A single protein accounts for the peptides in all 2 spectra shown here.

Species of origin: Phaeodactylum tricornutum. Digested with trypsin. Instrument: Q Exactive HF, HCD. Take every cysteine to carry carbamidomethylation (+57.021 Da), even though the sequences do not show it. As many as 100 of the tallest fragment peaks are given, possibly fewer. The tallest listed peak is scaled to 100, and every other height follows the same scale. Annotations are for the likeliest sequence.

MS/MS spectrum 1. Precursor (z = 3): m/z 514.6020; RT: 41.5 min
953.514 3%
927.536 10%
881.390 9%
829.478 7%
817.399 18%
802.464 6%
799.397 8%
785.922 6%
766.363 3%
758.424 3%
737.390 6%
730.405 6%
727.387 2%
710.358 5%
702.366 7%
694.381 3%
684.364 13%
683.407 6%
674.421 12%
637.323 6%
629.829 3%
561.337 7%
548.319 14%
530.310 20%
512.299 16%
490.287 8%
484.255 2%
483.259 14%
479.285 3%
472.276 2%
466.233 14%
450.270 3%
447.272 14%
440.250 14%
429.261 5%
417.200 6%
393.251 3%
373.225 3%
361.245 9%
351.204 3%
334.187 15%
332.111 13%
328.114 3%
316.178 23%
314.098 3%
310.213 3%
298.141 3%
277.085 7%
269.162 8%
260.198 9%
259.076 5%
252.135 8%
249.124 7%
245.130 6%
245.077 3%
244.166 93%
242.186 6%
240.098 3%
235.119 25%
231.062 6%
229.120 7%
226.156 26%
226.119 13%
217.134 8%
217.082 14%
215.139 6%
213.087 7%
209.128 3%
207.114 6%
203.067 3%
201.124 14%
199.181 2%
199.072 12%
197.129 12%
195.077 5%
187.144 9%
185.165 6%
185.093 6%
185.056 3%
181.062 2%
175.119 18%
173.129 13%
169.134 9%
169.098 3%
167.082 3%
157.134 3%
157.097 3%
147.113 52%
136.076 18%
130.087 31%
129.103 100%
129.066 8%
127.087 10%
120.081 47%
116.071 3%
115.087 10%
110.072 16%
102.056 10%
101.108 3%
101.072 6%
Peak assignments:
y1 147.113
y2 260.198
y3 361.245
y4 490.287
y5 637.323
y6 766.363
y7 881.390
b2 235.119
b3 334.187
b4 447.272
b5 548.319
y1-H2O 129.103
y1-NH3 130.087
y2-H2O 242.186
y4-H2O 472.276
y6-CH4SO 702.366
y7-CH4SO 817.399
b3-H2O 316.178
b4-H2O 429.261
b5-H2O 530.310
b7-H2O 758.424
int PVL 310.213
imm(K) 101.108
imm(E) 102.056
imm(H) 110.072
Suggested sequence: HPVLTLDEM[+15.9949]ETLK
Certainty: confident
Also possible: n/a

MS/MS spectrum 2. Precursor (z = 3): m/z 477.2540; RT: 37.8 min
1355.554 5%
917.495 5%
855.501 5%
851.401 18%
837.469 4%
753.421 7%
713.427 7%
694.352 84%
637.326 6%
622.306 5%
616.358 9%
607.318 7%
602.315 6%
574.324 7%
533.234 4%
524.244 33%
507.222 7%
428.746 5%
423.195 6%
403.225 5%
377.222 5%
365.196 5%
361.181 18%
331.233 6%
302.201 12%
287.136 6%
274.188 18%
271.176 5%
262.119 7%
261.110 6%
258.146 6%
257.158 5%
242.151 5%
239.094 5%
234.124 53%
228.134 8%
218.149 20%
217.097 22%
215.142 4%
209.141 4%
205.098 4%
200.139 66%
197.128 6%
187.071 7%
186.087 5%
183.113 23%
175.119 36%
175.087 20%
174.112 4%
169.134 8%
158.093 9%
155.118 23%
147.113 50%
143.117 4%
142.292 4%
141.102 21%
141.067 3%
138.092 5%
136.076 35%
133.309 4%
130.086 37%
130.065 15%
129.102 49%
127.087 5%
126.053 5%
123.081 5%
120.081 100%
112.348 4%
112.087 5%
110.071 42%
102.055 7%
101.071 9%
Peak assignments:
y1 147.113
y2 218.149
y3 331.233
y6 616.358
y7 753.421
b2 228.134
y1-H2O 129.102
y1-NH3 130.086
a2 200.139
int TGQ 287.136
int HGLD 423.195
imm(Q) 101.071
imm(H) 110.071
imm(Y) 136.076
Suggested sequence: NLTGQYHGLDIAK
Certainty: confident
Also possible: n/a

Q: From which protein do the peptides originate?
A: glutamate synthase (ferredoxin) (GltX, B7GAZ5).